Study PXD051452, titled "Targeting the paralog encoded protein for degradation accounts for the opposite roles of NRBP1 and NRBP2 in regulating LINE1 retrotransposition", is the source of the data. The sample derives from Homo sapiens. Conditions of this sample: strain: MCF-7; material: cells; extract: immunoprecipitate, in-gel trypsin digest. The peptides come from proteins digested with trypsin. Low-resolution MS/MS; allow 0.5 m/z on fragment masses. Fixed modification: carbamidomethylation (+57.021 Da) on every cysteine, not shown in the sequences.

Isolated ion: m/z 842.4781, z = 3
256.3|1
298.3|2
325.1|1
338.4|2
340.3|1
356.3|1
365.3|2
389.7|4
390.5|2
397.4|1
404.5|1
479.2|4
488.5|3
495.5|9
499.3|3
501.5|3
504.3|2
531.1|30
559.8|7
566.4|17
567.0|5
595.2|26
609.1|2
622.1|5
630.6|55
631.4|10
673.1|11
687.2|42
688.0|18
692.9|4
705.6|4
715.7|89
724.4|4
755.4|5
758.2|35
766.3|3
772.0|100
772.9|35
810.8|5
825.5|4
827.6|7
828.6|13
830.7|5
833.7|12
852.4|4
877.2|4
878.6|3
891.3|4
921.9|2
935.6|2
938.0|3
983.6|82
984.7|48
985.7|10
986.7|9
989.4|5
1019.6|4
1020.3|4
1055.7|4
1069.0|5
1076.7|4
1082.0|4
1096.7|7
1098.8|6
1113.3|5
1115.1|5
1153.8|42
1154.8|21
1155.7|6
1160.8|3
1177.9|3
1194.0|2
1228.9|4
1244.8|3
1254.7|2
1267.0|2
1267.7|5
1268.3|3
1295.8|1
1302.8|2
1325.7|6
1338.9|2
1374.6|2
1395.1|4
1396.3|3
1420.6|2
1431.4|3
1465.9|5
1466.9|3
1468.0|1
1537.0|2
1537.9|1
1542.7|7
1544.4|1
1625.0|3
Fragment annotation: 488.5 -> y4, 983.6 -> y9, 1096.7 -> y10, 1153.8 -> y11, 1267.0 -> y12, 1395.1 -> y14, 1465.9 -> y15, 1537.0 -> y16, 298.3 -> b2, 724.4 -> b6, 852.4 -> b7, 495.5 -> b8²⁺, 531.1 -> b9²⁺, 566.4 -> b10²⁺, 595.2 -> b11²⁺, 630.6 -> b12²⁺, 687.2 -> b13²⁺, 715.7 -> b14²⁺, 772.0 -> b15²⁺, 1019.6 -> b20²⁺, 828.6 -> y17-H2O²⁺, 984.7 -> y9 M+1, 1154.8 -> y11 M+1, 1466.9 -> y15 M+1, 1537.9 -> y16 M+1
Peptide candidates:
- (+26)-RDELLAQHAAGALGLPDLVAVLTR (0.80)
- another sequence or form (0.20)